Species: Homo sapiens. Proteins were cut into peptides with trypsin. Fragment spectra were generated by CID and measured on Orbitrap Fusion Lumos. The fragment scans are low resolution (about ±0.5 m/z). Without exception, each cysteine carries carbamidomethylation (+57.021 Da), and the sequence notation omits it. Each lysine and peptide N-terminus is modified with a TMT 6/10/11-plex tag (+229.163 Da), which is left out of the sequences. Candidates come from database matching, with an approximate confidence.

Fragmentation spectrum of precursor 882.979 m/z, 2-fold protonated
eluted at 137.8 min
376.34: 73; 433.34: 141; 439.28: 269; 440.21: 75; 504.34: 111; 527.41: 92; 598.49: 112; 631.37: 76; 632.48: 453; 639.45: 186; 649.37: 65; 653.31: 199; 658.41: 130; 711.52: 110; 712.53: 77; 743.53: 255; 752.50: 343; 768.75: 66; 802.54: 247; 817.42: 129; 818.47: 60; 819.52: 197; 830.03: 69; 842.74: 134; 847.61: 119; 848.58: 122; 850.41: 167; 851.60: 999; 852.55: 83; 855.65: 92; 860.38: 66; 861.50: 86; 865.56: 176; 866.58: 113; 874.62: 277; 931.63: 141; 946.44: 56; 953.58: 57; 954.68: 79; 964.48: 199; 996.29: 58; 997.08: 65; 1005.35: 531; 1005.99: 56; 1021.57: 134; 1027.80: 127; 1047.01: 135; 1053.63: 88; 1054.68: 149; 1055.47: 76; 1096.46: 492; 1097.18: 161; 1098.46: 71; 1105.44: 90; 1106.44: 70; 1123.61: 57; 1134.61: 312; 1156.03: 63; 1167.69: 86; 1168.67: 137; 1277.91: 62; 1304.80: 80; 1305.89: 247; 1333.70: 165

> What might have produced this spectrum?
LAIALGDAVNHPTPM(+15.99)
Est. probability: 98%
Lower-ranked matches: none close

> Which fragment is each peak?
b3	527.41
b4	598.49
b5	711.52
b6	768.75
b7-H2O	865.56
b7-H2O isotope	866.58
b8	954.68
b9	1053.63
y10	1054.68
b10 or y11	1167.69
b11	1304.80
y13-H2O	1333.70

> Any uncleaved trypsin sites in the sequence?
Count: 0.

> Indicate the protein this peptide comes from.
Cytokine-like nuclear factor N-PAC (GLYR1, Q49A26), residues 509 to 523.